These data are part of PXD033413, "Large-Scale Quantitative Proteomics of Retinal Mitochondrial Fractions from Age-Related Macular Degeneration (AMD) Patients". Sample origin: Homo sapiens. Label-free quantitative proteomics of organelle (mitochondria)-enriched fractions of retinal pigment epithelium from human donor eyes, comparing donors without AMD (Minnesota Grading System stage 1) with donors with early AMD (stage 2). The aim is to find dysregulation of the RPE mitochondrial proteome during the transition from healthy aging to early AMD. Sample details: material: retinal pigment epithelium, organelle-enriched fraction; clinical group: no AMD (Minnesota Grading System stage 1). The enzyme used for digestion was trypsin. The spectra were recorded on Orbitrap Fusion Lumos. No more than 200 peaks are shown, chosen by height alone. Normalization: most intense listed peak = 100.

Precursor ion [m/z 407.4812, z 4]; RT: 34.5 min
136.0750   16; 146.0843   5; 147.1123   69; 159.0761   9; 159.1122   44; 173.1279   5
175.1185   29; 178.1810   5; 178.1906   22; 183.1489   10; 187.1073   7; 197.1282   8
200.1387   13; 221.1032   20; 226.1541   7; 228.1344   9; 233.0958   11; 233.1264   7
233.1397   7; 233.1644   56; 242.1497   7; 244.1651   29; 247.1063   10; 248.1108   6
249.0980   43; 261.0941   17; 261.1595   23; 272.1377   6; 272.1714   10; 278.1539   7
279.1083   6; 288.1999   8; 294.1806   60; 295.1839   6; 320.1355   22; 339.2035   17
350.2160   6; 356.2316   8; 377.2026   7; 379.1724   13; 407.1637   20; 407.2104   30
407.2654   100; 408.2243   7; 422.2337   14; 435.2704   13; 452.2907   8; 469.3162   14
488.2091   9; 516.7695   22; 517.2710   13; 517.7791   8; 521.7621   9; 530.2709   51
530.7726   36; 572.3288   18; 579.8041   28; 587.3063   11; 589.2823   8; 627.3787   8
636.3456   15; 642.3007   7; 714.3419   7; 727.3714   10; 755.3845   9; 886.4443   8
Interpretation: KVQLVTDRDHFIR (prob. 99%)
Mods: none
Theoretical neutral mass: 1625.9002 Da
Precursor mass error: -2.7 ppm
Bond coverage: 8 of 12
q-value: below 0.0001
Protein: Transmembrane prolyl 4-hydroxylase (P4HTM, Q9NXG6)
Location: 124-136
Species: Homo sapiens
Neutral mass: 1625.896 Da
Residues whose order the peaks leave open: K1-Q3, T6-D7, R8-D9
Matched peaks:
530.2709 y8++
530.7726 y8++ 13C
175.1185 y1+
579.8041 y9++
572.3288 y4+
339.2035 b3-NH3+
636.3456 y10++
469.3162 b4+
422.2337 y6++
435.2704 y3+
488.2091 int. TDRD
521.7621 y8-NH3++
356.2316 b3+
288.1999 y2+
452.2907 b4-NH3+
226.1541 b4-H2O++
278.1539 y4-NH3++